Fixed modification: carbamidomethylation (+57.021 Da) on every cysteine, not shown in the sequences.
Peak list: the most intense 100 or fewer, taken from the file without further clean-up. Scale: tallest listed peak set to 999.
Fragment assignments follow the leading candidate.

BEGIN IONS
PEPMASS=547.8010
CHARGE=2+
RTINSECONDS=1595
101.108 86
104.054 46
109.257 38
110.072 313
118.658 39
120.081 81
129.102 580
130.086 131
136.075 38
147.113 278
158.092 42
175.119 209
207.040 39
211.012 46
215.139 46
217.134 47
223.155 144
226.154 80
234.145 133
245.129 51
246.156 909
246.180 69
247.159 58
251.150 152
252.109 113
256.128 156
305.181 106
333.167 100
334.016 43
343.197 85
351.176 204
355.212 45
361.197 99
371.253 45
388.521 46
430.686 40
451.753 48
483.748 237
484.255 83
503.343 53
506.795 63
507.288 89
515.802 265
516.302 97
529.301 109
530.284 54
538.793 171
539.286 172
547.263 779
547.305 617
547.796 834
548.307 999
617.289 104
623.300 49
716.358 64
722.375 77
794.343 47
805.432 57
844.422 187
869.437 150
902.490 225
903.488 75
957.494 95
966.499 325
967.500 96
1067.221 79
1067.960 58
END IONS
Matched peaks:
- a1, 101.108
- imm. M, 104.054
- imm. F, 120.081
- y1-H2O, 129.102
- y1-NH3, 130.086
- y1, 147.113
- b2, 226.154
- y2, 246.180
- b3-H2O, 355.212
- y8-CH4SO^2, 451.753
- y8^2, 483.748
- precursor-CH4SO^2, 515.802
- precursor-CH4SO^2 M+1, 516.302
- precursor-H2O^2, 538.793
- precursor-NH3^2, 539.286
- precursor^2, 547.796
- y5, 623.300
- y6, 722.375
- y7, 869.437
- y8-CH4SO, 902.490
- y8-CH4SO M+1, 903.488
- y8, 966.499
- y8 M+1, 967.500
Interpretation: KPFVM[Oxidation]ETVK, probability 99%
Mods: oxidation on M5
Chemical formula: C50H83N11O14S
Theoretical neutral mass: 1093.5842 Da
Precursor mass error: +3.0 ppm
Precursor neutral mass: 1093.587 Da
Order not fixed by the main ion series: M5-T7

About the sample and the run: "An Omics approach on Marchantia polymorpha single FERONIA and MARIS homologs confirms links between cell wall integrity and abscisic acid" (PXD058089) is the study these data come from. Organism of origin: Marchantia polymorpha. The sample: run type: fraction series; material: thallus with rhizoids; pooled conditions: Tak-1, Tak-2, Mpfer-1, Mpmri-1; extract: strong cation exchange fractionation; fraction: SCX fraction 8. Enzyme: trypsin. Instrument: Q Exactive Plus (fragmentation by HCD).